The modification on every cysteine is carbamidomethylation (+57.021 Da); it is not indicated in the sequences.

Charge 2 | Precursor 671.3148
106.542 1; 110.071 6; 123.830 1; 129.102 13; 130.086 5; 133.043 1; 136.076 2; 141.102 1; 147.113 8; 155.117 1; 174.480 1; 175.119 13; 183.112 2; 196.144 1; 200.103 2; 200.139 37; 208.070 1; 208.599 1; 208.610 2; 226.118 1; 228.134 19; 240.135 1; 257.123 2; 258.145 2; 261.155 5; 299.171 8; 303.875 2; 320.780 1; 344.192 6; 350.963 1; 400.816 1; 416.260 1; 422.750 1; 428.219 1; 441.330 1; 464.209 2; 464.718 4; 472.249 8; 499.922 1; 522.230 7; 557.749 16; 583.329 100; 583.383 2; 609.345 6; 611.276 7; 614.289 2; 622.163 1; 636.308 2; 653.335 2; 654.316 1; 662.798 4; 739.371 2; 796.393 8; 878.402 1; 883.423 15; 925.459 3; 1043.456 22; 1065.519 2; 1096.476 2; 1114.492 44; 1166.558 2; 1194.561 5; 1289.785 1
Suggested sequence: NIACSGKFSSDR
Chance of being right: 99%
Modifications: only the fixed ones
Chemical formula: C54H88N18O20S
Cleavages seen: 9 of 11
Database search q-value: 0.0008
Observed mass: 1340.615 Da
Residues the ladder does not order: S9-D11
Labelled peaks: 175.119 = y1+, 464.209 = y4+, 611.276 = y5+, 739.371 = y6+, 796.393 = y7+, 883.423 = y8+, 1043.456 = y9+, 522.230 = y9++, 1114.492 = y10+, 557.749 = y10++, 614.289 = y11++, 228.134 = b2+, 299.171 = b3+, 1096.476 = y10-H2O+, 200.139 = a2+, 662.798 = precursor-NH3++, 133.043 = imm C(cam)

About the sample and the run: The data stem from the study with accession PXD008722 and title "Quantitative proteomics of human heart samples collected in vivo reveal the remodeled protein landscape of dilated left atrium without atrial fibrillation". Organism of origin: Homo sapiens. The sample: material: right atrium biopsy; clinical group: mitral valve regurgitation; fraction: 2. The protein sample was treated with trypsin for digestion. Acquired on Q Exactive with HCD.